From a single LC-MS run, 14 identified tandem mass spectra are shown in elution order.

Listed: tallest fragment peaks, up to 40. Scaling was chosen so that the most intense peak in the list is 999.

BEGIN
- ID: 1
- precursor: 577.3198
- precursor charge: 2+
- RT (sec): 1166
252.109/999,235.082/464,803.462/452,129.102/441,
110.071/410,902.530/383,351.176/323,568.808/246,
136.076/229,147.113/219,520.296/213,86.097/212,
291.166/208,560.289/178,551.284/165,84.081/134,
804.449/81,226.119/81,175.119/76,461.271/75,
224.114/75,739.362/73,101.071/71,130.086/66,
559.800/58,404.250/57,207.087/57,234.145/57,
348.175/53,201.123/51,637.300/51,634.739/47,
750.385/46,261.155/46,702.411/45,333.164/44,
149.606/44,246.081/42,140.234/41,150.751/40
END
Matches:
1. NHVTANILGSK (99%)
Modified residues: none; Molecular formula: C49H84N16O16; Bond coverage: 9 of 10; Protein match: MD-2-related lipid-recognition domain-containing protein (PSYICH_LOCUS2449, A0A9P0CLE4)
Identified fragments:
K-NH3 immonium: 84.081
L/I immonium: 86.097
H immonium: 110.071
y1-H2O: 129.102
y1-NH3: 130.086
y1: 147.113
int VT: 201.123
a2: 224.114
y2: 234.145
b2-NH3: 235.082
b2: 252.109
y3: 291.166
b3-H2O: 333.164
b3: 351.176
y4: 404.250
y10++: 520.296
p-NH3++: 568.808
b6: 637.300
y7: 702.411
b7: 750.385
y8: 803.462
y9: 902.530

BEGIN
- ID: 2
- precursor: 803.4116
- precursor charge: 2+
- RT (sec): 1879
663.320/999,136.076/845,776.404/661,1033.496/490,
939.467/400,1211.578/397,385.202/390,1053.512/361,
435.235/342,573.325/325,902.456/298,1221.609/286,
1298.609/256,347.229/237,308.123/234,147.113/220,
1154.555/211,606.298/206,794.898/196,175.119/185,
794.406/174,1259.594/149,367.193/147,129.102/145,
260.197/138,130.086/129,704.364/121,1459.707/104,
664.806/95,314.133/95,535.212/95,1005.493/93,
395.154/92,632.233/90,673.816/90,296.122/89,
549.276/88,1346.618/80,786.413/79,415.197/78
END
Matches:
1. MPRPPPPEMPESLK (90%)
Modified residues: none; Molecular formula: C71H116N18O20S2; Bond coverage: 6 of 13; Protein match: Phosphate carrier protein, mitochondrial (PSYICH_LOCUS10492, A0A9P0CVK1)
Identified fragments:
y1-H2O: 129.102
y1-NH3: 130.086
y1: 147.113
y2: 260.197
int PES-H2O: 296.122
int PES: 314.133
y3: 347.229
b3-H2O: 367.193
b3: 385.202
y5: 573.325
b12-H2O++: 664.806
b12++: 673.816
y6: 704.364
p-H2O++: 794.406
p-NH3++: 794.898
b8: 902.456
b9: 1033.496
y11: 1221.609
b11: 1259.594
b12: 1346.618
b13: 1459.707

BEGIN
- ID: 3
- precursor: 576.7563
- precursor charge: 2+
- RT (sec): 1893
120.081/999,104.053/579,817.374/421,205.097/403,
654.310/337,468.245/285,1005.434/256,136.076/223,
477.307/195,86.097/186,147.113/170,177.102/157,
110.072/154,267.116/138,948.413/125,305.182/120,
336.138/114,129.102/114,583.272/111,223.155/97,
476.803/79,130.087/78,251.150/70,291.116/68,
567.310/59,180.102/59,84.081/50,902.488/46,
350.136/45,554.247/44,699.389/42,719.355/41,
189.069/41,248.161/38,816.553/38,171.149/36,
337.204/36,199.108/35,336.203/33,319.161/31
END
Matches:
1. FGMYADYGTK (99%)
Modified residues: none; Molecular formula: C53H73N11O16S; Bond coverage: 9 of 9; Protein match: Alpha-galactosidase (PSYICH_LOCUS485, A0A9P0G5B0)
Identified fragments:
K-NH3 immonium: 84.081
M immonium: 104.053
F immonium: 120.081
y1-H2O: 129.102
y1-NH3: 130.087
Y immonium: 136.076
y1: 147.113
a2: 177.102
int GM: 189.069
b2: 205.097
y2: 248.161
y3: 305.182
b3: 336.138
int YAD: 350.136
y4: 468.245
y5: 583.272
y6: 654.310
y7: 817.374
y8: 948.413
y9: 1005.434

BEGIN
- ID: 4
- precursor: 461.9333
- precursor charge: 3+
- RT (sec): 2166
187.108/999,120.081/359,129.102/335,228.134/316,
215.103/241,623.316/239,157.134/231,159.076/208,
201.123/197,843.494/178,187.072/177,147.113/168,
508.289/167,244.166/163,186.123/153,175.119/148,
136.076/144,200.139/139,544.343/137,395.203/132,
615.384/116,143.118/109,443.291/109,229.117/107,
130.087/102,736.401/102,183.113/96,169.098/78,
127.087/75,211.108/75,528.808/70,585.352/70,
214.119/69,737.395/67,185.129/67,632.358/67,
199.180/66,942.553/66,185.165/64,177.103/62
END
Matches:
1. DVLNVDLATAKPK (99%)
Modified residues: none; Molecular formula: C61H106N16O20; Bond coverage: 9 of 12; Protein match: Alkylglycerone-phosphate synthase (PSYICH_LOCUS12517, A0A9P0GDG5)
Identified fragments:
y1-H2O: 129.102
y1-NH3: 130.087
y1: 147.113
a2: 187.108
b2: 215.103
y2: 244.166
y4: 443.291
y10++: 528.808
y5: 544.343
y11++: 585.352
y6: 615.384
y8: 843.494
y9: 942.553

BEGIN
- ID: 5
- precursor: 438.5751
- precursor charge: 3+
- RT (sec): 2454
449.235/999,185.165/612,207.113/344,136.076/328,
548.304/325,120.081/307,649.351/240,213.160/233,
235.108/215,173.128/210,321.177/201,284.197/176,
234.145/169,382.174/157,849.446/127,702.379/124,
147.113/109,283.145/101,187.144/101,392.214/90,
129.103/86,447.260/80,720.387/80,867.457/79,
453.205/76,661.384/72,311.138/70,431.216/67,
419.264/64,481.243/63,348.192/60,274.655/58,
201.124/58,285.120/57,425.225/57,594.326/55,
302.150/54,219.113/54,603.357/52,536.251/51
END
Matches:
1. VIAYFATVGASSK (99%)
Modified residues: none; Molecular formula: C61H96N14O18; Bond coverage: 11 of 12; Protein match: Myosin heavy chain, muscle (PSYICH_LOCUS1747, A0A9P0CBR1)
Identified fragments:
F immonium: 120.081
y1-H2O: 129.103
Y immonium: 136.076
y1: 147.113
int TV-CO: 173.128
a2: 185.165
int TV: 201.124
int AY-CO: 207.113
b2: 213.160
int FA: 219.113
y2: 234.145
int AY: 235.108
y6++: 274.655
int YF-CO: 283.145
b3: 284.197
int YF: 311.138
y3: 321.177
int IAY: 348.192
int AYF: 382.174
y4: 392.214
a4: 419.264
y9-H2O++: 425.225
b4: 447.260
y5: 449.235
y6: 548.304
b5: 594.326
y7: 649.351
y8-H2O: 702.379
y8: 720.387
y9-H2O: 849.446
y9: 867.457

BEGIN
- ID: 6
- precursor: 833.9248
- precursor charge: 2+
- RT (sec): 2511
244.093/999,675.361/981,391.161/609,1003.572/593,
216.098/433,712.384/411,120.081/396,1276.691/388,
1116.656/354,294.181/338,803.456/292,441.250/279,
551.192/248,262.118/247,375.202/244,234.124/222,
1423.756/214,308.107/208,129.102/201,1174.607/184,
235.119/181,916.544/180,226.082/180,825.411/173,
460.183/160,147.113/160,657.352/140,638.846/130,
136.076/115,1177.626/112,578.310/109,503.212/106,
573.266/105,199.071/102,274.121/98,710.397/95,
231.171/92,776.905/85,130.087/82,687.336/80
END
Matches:
1. NEFC[Carbamidomethyl]LSIKPHFFK (99%)
Modified residues: carbamidomethylation on C4; Molecular formula: C79H115N19O19S; Bond coverage: 12 of 12; Protein match: C-type lectin domain-containing protein (PSYICH_LOCUS153, A0A9P0G791)
Identified fragments:
F immonium: 120.081
y1-H2O: 129.102
y1-NH3: 130.087
y1: 147.113
a2: 216.098
b2-H2O: 226.082
int PH: 235.119
b2: 244.093
int C[Carbamidomethyl]L: 274.121
y2: 294.181
int FC[Carbamidomethyl]: 308.107
b3: 391.161
y3: 441.250
b4: 551.192
y4: 578.310
y10++: 638.846
y5: 675.361
b11++: 687.336
y11++: 712.384
y12++: 776.905
y6: 803.456
p-NH3++: 825.411
y7: 916.544
y8: 1003.572
y9: 1116.656
y10: 1276.691
y11: 1423.756

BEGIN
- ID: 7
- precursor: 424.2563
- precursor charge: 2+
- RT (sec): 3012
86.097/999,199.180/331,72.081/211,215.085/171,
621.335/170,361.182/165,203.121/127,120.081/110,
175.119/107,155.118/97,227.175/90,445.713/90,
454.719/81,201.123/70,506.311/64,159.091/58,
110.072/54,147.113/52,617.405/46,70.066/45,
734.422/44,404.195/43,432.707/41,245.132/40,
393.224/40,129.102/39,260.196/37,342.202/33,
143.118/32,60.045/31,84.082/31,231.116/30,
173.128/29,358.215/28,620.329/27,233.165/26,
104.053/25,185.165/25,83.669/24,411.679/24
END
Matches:
1. LIFLDAR (90%)
Modified residues: none; Molecular formula: C40H66N10O10; Bond coverage: 4 of 6; Protein match: Single-minded (PSYICH_LOCUS7495, A0A9P0CS56)
Identified fragments:
L/I immonium: 86.097
F immonium: 120.081
y1: 175.119
a2: 199.180
b2: 227.175
y3: 361.182
y5: 621.335
y6: 734.422

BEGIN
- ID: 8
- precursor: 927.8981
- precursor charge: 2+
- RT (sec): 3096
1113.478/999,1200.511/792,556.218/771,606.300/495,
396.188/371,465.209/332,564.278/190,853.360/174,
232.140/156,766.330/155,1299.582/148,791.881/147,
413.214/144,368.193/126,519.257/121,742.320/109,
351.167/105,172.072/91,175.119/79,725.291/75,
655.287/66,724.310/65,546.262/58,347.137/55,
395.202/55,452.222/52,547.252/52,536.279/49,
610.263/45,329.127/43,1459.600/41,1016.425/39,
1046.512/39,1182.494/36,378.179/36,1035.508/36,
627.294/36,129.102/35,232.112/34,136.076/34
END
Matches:
1. [Gln->pyro-Glu]-QIGNC[Carbamidomethyl]VSPYSC[Carbamidomethyl]PGGYGR (99%)
Modified residues: cyclisation to pyroglutamate on the N-terminus, carbamidomethylation on C5 and carbamidomethylation on C11; Molecular formula: C78H115N23O26S2; Bond coverage: 12 of 16; Protein match: Glycoside hydrolase family protein 48 (PSYICH_LOCUS14187, A0A9P0DCZ3)
Identified fragments:
Y immonium: 136.076
int GN: 172.072
y1: 175.119
y2: 232.140
int C[Carbamidomethyl]VS-H2O: 329.127
int C[Carbamidomethyl]VS: 347.137
a4: 368.193
b4-H2O: 378.179
y3: 395.202
b4: 396.188
y4: 452.222
b5: 556.218
y6: 606.300
a6: 627.294
b6: 655.287
b7-H2O: 724.310
b7-NH3: 725.291
b7: 742.320
y7: 766.330
y8: 853.360
y9: 1016.425
y10: 1113.478
y11-H2O: 1182.494
y11: 1200.511
y12: 1299.582
y13: 1459.600

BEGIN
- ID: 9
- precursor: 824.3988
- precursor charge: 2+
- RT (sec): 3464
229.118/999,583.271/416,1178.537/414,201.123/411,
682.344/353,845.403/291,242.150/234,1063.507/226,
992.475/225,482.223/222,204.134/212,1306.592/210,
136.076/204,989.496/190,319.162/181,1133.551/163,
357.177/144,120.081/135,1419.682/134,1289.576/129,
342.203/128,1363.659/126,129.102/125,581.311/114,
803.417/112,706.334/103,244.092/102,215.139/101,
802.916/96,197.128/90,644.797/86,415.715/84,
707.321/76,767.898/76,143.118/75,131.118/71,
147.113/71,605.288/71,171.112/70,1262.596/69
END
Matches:
1. VEIQDAFYVTYDGK (99%)
Modified residues: none; Molecular formula: C76H110N16O25; Bond coverage: 12 of 13; Protein match: Vitellogenin (PSYICH_LOCUS4159, A0A9P0GA57)
Identified fragments:
F immonium: 120.081
y1-H2O: 129.102
Y immonium: 136.076
y1: 147.113
a2: 201.123
y2: 204.134
b2: 229.118
int IQ: 242.150
int QD: 244.092
y3: 319.162
b3: 342.203
int IQD: 357.177
y4: 482.223
y5: 583.271
y11-H2O++: 644.797
y6: 682.344
y7: 845.403
y8: 992.475
y9: 1063.507
y10: 1178.537
y11-NH3: 1289.576
y11: 1306.592
y12: 1419.682

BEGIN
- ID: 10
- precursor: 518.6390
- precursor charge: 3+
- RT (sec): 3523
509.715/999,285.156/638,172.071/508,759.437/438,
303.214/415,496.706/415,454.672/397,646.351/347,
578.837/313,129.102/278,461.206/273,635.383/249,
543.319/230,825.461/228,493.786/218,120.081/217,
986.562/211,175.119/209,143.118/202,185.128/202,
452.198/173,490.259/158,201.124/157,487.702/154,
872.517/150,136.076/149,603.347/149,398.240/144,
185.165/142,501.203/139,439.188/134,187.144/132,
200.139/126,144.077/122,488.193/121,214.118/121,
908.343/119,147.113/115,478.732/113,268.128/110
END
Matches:
1. NGLLAVNILDIDKR (99%)
Modified residues: none; Molecular formula: C68H120N20O21; Bond coverage: 10 of 13; Protein match: Uncharacterized protein (PSYICH_LOCUS5550, A0A9P0GCF3)
Identified fragments:
a2: 144.077
b2: 172.071
y1: 175.119
int LA: 185.128
int VN: 214.118
b3-NH3: 268.128
b3: 285.156
y2: 303.214
b4: 398.240
y8++: 493.786
y9++: 543.319
y10++: 578.837
y11++: 635.383
y5: 646.351
y6: 759.437
y7: 872.517
y8: 986.562

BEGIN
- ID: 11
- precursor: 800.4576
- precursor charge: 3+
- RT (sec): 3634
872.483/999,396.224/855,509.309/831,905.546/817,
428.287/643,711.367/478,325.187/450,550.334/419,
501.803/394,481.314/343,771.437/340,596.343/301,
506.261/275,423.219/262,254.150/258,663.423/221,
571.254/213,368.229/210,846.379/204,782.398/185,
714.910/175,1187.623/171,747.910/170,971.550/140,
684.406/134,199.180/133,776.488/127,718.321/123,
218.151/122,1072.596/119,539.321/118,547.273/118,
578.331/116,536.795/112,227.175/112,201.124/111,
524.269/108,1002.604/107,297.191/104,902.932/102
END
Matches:
1. ILSVHIIEPPIDTVTSQQPLAK (99%)
Modified residues: none; Molecular formula: C109H183N27O33; Bond coverage: 13 of 21; Protein match: Moesin/ezrin/radixin homolog 1 (PSYICH_LOCUS12471, A0A9P0D1A4)
Identified fragments:
a2: 199.180
y2-NH3: 201.124
y2: 218.151
b2: 227.175
y4: 428.287
b9++: 501.803
int PPIDT: 524.269
y10++: 536.795
y5-NH3: 539.321
b5: 550.334
b6: 663.423
y6: 684.406
b13++: 714.910
y14++: 747.910
y7: 771.437
y8: 872.483
b8: 905.546
y9: 971.550
b9: 1002.604
y10: 1072.596
y11: 1187.623

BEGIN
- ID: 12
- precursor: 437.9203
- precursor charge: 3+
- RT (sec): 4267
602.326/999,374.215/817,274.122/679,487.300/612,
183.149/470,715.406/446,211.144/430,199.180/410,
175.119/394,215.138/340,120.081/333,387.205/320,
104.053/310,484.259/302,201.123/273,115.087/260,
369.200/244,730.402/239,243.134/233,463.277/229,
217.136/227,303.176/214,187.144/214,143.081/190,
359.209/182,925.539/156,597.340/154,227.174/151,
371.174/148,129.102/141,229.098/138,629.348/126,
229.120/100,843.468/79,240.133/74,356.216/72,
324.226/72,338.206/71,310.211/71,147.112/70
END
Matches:
1. AAMIPLLDLAQR (99%)
Modified residues: none; Molecular formula: C58H102N16O16S; Bond coverage: 10 of 11; Protein match: NADH dehydrogenase [ubiquinone] flavoprotein 2, mitochondrial (PSYICH_LOCUS7637, A0A9P0CSK2)
Identified fragments:
M immonium: 104.053
a2: 115.087
b2: 143.081
y1: 175.119
int IP-CO: 183.149
int LL-CO: 199.180
int IP: 211.144
int LL: 227.174
b3: 274.122
y2: 303.176
int IPL: 324.226
a4: 359.209
b4-H2O: 369.200
y3: 374.215
b4: 387.205
y8++: 463.277
b5: 484.259
y4: 487.300
b6: 597.340
y5: 602.326
y6: 715.406
y8: 925.539

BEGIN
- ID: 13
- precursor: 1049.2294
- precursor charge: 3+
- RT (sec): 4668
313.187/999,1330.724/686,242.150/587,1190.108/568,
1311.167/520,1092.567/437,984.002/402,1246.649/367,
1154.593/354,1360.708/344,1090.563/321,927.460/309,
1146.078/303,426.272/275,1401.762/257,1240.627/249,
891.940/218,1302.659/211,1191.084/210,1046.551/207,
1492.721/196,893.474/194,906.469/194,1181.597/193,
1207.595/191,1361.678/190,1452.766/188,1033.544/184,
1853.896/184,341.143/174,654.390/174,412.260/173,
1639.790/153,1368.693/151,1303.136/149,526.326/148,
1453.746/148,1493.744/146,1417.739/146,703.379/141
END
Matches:
1. LQALVELAQNVLANTAQQGHTEINETLAR (99%)
Modified residues: none; Molecular formula: C134H225N41O46; Bond coverage: 16 of 28; Protein match: KASH domain-containing protein (PSYICH_LOCUS12718, A0A9P0D983)
Identified fragments:
b2: 242.150
b3: 313.187
int QALV: 412.260
b4: 426.272
b6: 654.390
y6: 703.379
y16++: 891.940
y17++: 927.460
y18++: 984.002
y19++: 1033.544
y9: 1046.551
y20++: 1090.563
b21-NH3++: 1092.567
y21-NH3++: 1146.078
y21++: 1154.593
y22-NH3++: 1181.597
y22++: 1190.108
y11: 1240.627
y23++: 1246.649
y24-NH3++: 1302.659
y24++: 1311.167
y25++: 1360.708
y12: 1368.693
y27++: 1452.766
y17: 1853.896

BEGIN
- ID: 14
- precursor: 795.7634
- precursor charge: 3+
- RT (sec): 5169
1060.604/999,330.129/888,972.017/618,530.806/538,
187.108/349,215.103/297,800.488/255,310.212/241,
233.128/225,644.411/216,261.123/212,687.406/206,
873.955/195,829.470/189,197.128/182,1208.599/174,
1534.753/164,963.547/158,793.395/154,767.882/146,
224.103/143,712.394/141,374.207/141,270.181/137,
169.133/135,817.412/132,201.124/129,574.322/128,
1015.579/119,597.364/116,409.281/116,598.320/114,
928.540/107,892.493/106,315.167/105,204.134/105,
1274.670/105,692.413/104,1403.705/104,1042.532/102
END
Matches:
1. VGLLDVDLC[Carbamidomethyl]GPSVPYLLQLEGK (90%)
Modified residues: carbamidomethylation on C9; Molecular formula: C108H177N25O33S; Bond coverage: 10 of 21; Protein match: Cytosolic Fe-S cluster assembly factor NUBP2 homolog (PSYICH_LOCUS12642, A0A9P0GFZ9)
Identified fragments:
y2-NH3: 187.108
y2: 204.134
b3: 270.181
y3-H2O: 315.167
int DVD: 330.129
int PYL: 374.207
y9++: 530.806
y5: 574.322
b6: 597.364
y6: 687.406
b7: 712.394
y7: 800.488
y8: 963.547
b10: 1042.532
y9: 1060.604
b12-H2O: 1208.599

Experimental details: Source organism: Psylliodes chrysocephalus. For digestion, trypsin was used. Recorded with HCD fragmentation (instrument: Q Exactive).